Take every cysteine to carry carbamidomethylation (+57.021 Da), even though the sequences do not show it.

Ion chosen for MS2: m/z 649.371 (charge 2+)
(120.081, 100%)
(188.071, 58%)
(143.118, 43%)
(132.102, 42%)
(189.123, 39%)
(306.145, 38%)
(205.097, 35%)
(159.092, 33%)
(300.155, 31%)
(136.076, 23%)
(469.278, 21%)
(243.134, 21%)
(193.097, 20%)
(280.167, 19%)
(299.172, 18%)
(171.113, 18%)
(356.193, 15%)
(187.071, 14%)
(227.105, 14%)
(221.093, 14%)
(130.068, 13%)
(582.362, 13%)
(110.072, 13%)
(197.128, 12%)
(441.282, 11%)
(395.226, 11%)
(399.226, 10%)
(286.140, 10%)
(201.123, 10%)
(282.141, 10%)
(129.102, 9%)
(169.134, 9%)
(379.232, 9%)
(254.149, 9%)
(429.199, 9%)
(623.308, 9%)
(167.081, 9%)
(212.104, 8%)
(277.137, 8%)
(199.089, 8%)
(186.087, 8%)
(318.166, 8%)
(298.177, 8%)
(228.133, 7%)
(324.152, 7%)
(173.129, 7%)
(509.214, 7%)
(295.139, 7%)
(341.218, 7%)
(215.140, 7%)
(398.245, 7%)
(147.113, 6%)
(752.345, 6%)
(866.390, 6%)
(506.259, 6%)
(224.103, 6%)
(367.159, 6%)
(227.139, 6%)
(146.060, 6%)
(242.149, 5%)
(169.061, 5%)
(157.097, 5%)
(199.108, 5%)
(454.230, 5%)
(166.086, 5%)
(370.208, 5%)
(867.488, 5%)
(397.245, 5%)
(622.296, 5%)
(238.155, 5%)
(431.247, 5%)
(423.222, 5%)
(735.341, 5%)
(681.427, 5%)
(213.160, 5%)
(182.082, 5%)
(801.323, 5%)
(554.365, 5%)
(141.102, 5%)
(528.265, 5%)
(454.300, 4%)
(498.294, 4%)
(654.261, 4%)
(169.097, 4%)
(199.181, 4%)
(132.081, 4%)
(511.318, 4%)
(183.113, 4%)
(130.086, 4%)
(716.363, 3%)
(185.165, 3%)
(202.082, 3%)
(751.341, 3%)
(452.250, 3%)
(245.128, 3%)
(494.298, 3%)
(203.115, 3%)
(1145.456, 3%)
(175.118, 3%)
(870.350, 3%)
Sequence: AVQGLIVGEIEGL (0.99)
PTMs: none
Elemental formula: C58H100N14O19
Calculated mass: 1296.7289 Da
Explained intensity: 28%
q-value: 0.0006
From protein: HDGF like 1 (Hdgfl1, Q2VPR5)
Residues: 271-283
Peak identities:
- 132.102: y1
- 143.118: a2
- 171.113: b2
- 189.123: y2
- 286.140: VGE internal
- 299.172: b3
- 300.155: y3-H2O
- 318.166: y3
- 356.193: b4
- 399.226: IVGE internal
- 429.199: GEIE internal
- 431.247: y4
- 441.282: a5
- 452.250: b5-NH3
- 469.278: b5
- 554.365: a6
- 582.362: b6
- 681.427: b7
- 867.488: b9

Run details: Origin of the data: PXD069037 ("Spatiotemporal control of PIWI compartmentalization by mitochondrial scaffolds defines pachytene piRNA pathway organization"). The sample under study is from Mus musculus. Experimental condition: material: testis; genotype: wild type; time: adult; extract: immunoprecipitate. The enzyme used for digestion was trypsin. Acquired on Q Exactive. Multiply charged fragments may be listed at their singly charged m/z, since the data were charge-deconvoluted.